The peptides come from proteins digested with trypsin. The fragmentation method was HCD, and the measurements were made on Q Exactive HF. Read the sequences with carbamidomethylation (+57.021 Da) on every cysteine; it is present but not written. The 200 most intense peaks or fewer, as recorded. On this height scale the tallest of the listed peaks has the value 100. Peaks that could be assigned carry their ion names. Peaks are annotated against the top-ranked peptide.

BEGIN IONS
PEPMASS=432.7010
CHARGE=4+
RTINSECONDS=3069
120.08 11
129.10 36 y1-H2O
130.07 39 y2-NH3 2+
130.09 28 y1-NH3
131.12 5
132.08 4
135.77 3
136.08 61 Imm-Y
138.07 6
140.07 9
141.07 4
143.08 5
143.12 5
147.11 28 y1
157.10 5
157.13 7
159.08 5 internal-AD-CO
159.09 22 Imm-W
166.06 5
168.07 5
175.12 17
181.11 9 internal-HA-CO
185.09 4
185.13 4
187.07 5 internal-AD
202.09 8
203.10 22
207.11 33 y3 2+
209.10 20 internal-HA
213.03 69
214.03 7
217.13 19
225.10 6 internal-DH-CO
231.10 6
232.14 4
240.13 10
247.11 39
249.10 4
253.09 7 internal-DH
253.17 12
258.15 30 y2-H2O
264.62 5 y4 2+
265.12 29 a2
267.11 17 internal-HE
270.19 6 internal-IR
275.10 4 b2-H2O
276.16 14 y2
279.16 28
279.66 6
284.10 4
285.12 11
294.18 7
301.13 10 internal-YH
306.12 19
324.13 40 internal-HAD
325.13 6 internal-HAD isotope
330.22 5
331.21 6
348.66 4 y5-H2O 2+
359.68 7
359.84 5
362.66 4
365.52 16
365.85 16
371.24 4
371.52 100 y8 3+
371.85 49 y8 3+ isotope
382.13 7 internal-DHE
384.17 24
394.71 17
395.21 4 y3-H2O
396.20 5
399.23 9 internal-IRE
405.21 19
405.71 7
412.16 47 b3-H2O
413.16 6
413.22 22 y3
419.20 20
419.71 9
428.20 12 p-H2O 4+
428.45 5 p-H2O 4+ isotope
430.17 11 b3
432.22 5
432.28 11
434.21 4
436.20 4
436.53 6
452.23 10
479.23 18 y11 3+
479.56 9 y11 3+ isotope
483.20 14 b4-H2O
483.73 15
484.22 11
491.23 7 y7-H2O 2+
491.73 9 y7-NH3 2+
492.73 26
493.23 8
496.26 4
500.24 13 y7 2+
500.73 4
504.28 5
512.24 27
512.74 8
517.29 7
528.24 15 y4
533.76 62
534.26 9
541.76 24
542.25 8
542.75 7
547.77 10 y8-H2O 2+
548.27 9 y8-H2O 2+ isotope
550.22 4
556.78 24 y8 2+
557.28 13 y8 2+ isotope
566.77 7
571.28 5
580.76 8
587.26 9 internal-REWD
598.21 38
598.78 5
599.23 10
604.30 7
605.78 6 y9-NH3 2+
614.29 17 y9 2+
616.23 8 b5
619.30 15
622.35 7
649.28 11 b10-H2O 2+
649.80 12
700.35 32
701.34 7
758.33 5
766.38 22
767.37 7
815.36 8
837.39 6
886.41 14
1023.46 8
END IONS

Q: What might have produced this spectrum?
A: EYHADIREWDHEK, probability 0.99